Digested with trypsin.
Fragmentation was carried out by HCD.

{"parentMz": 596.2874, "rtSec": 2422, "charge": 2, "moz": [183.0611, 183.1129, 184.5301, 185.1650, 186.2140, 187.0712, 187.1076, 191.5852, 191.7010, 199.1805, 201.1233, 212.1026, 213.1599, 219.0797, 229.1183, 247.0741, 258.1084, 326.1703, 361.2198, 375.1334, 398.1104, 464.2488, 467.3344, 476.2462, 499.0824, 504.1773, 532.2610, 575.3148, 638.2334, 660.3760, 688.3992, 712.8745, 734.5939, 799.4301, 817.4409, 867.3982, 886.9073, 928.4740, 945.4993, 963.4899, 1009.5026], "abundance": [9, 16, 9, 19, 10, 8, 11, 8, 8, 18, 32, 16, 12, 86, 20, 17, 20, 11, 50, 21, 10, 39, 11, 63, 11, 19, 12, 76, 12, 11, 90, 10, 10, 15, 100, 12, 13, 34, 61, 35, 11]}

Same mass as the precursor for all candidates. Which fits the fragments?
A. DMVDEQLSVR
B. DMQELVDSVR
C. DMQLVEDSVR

Candidate B.

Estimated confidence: 99%
Assignments:
ion	m/z
internal LV-28	185.1650
internal SV	187.1076
internal LV	213.1599
a2	219.0797
b2	247.0741
internal QE	258.1084
y3	361.2198
b3	375.1334
y8-18^2+	464.2488
y4	476.2462
b4	504.1773
y5	575.3148
y6	688.3992
y7-18	799.4301
y7	817.4409
y8-17	928.4740
y8	945.4993